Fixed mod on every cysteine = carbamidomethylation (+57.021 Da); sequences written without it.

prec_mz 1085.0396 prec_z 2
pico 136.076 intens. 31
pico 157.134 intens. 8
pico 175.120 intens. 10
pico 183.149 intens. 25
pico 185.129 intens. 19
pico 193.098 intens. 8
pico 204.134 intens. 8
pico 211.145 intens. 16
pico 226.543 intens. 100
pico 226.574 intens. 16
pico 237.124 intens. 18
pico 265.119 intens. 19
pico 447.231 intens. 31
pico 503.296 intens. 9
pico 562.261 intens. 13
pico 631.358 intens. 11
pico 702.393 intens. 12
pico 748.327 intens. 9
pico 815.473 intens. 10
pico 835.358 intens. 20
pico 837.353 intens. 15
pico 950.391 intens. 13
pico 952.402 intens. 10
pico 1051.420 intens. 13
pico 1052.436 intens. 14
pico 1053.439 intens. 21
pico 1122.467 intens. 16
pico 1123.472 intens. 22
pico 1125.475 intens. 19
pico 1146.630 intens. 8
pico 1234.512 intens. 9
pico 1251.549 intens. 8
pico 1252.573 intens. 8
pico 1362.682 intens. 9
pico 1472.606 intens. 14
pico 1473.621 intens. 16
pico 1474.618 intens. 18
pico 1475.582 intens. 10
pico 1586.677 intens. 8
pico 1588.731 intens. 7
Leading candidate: ALVSSGYESETTEIAGAWIGK
Confidence: probable
Mods: none
Monoisotopic mass: 2168.0637 Da
Precursor mass error: +0.4 ppm
Share of listed intensity explained: 19%
Bond coverage: 8 of 20
From protein: Importin N-terminal domain-containing protein (FOMPIDRAFT_1025652, S8DQW8)
Protein positions: 401-421
Observed mass: 2168.065 Da
Assignments: immonium Y (136.076); a2 (157.134); b2 (185.129); y2 (204.134); y4 (503.296); y6 (631.358); y7 (702.393); y8 (815.473); y11 (1146.630); y13 (1362.682)

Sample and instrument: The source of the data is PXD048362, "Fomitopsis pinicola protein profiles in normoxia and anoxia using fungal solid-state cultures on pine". The sample under study is from Fomitopsis pinicola. Proteins were subjected to digestion with trypsin. Spectra from Orbitrap Exploris 480.